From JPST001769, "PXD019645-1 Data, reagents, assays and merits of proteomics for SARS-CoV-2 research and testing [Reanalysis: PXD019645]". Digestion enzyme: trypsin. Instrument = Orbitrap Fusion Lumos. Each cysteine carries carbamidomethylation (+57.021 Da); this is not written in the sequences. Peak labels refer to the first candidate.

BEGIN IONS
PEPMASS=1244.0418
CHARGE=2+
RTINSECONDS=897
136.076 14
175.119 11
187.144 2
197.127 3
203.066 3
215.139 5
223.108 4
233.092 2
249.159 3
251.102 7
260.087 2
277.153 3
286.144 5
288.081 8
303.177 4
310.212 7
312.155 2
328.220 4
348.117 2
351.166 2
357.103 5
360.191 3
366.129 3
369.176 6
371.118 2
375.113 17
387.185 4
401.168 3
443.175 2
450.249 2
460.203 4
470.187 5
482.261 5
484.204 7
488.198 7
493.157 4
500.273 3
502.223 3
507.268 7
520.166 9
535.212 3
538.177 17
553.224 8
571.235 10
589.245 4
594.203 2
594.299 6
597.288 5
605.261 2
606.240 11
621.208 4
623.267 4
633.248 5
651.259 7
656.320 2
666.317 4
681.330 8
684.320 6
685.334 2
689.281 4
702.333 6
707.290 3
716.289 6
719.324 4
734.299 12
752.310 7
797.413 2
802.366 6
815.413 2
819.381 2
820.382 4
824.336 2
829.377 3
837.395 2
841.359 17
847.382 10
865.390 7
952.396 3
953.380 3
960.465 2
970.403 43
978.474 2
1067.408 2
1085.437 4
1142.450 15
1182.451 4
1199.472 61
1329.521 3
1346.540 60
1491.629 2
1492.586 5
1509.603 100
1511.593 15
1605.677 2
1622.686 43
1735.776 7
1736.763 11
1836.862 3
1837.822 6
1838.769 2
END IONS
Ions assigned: 175.12: y1 +R; 303.18: y2 +Q; 450.25: y3 +F; 507.27: y4 +G; 594.30: y5 +S; 681.33: y6 +S; 841.36: y7 +C; 970.40: y8 +E; 1085.44: y9 +D; 1142.45: y10 +G; 1199.47: y11 +G; 1346.54: y12 +F; 1509.60: y13 +Y; 1622.69: y14 +I; 1735.78: y15 +L; 251.10: b2 +YS; 366.13: b3 +D; 538.18: b5 +GD; 651.26: b6 +L; 752.31: b7 +T; 865.39: b8 +L; 978.47: b9 +I; 824.34: y7-NH3; 952.40: y8-H2O; 953.38: y8-NH3; 1182.45: y11-NH3; 1329.52: y12-NH3; 1492.59: y13-NH3; 233.09: b2-H2O; 348.12: b3-H2O; 520.17: b5-H2O; 633.25: b6-H2O; 734.30: b7-H2O; 847.38: b8-H2O; 960.47: b9-H2O; 223.11: a2; 623.27: a6; 837.40: a8; 187.14: int(LT-CO); 197.13: int(LT-H2O); 203.07: int(SD); 215.14: int(LT); 249.16: int(IY-CO); 260.09: int(SDG); 277.15: int(IY); 288.08: int(DGD); 310.21: int(LTL-H2O); 328.22: int(LTL); 375.11: int(SDGD); 387.19: int(GDLT); 401.17: int(DGDL); 136.08: imm(Y)
Likeliest peptide: YSDGDLTLIYFGGDECSSGFQR (0.99)
Modified residues: only the fixed ones | Molecular formula: C108H155N27O39S | Precursor mass error: -0.2 ppm | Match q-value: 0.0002 | Order not fixed by the main ion series: Y1-S2, G4-D5